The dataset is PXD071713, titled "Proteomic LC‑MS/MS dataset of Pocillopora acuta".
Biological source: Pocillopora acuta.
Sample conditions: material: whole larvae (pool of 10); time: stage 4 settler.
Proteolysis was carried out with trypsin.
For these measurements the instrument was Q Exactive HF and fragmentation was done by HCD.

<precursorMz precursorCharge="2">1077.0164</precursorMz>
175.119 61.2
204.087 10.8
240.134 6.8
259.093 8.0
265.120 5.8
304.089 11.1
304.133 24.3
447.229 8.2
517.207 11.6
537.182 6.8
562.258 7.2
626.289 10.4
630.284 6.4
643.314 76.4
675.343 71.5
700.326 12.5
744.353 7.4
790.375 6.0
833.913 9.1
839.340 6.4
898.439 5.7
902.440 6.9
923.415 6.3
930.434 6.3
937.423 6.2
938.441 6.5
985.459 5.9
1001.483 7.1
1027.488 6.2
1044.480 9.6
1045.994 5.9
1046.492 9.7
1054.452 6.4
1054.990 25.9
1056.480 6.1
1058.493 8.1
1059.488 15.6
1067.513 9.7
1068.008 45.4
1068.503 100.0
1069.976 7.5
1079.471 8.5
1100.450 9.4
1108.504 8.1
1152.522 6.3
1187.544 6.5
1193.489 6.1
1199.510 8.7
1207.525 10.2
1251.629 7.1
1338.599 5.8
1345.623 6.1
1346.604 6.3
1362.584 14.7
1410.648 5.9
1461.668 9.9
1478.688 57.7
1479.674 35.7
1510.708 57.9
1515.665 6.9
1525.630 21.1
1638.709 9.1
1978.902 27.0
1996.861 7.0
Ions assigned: y(1)+ = 175.12, y(5)+ = 562.26, y(6)+ = 675.34, y(7)+ = 790.38, y(8)+ = 937.42, y(11)+ = 1152.52, y(15)+ = 1510.71, b(7)+ = 643.31, b(8)+ = 744.35, b(10)+ = 902.44, b(11)+ = 1001.48, b(16)+ = 1478.69, b(21)+ = 1978.90, b(7)-NH3+ = 626.29, b(15)-H2O+ = 1345.62, b(16)-NH3+ = 1461.67, prec-H2O++ = 1068.01, prec-NH3++ = 1068.50
Match: RGTGGVDTASVGGTFDISNADR
Confidence in the match: 90%
PTMs: none
Chemical formula: C87H141N29O35
Mass error: +1.7 ppm
Share of listed intensity explained: 56%
Backbone bonds with an ion: 9 of 21
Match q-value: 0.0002